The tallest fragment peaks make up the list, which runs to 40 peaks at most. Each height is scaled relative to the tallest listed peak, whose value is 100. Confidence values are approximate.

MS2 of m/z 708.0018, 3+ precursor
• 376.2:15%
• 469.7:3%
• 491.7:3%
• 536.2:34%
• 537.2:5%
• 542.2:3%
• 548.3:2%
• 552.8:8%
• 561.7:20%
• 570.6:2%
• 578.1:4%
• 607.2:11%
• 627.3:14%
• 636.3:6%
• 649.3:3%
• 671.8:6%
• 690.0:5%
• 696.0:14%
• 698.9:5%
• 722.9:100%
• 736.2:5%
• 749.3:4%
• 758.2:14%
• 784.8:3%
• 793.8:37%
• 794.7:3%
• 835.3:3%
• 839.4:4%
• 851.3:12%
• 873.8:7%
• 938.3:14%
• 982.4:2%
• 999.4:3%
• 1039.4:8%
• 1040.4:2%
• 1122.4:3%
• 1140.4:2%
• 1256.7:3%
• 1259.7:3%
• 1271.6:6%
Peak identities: [(376.2, "y_1"), (491.7, "y_6^2"), (536.2, "y_2"), (537.2, "y_2 isotope"), (542.2, "y_7^2"), (561.7, "b_8-18^2"), (607.2, "y_3"), (627.3, "b_9-18^2"), (636.3, "b_9^2"), (736.2, "y_4"), (749.3, "b_11-18^2"), (758.2, "b_11^2"), (784.8, "b_12-18^2"), (793.8, "b_12^2"), (839.4, "b_5"), (851.3, "y_5"), (873.8, "b_13^2"), (938.3, "b_6"), (982.4, "y_6"), (1039.4, "b_7"), (1040.4, "b_7 isotope"), (1122.4, "b_8-18"), (1140.4, "b_8"), (1271.6, "b_9")]
Putative IDs:
* (tmt)-MEGYEVTTMDEAC(cam)K(tmt) (0.99)
Modifications: a TMT 6/10/11-plex tag on the N-terminus, carbamidomethylation on C13 and a TMT 6/10/11-plex tag on K14
Calculated mass: 2120.9834 Da
Mass error: +0.1 ppm
Intensity explained: 58%
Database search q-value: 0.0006
Measured neutral mass: 2120.984 Da
Stretches of unproven order: M1-E5

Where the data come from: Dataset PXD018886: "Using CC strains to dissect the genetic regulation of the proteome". Sampled organism(s): Mus musculus. Liver proteomes from male and female mice of 58 Collaborative Cross inbred strains were profiled to study genetic and sex regulation of protein abundance and map protein QTLs. Samples were multiplexed in twelve TMT11plex sets with a pooled reference channel, each fractionated before LC-MS/MS. Digestion of the proteins employed trypsin. The instrument was Orbitrap Fusion Lumos, and the fragmentation method was CID. Fragment tolerance: 0.5 m/z.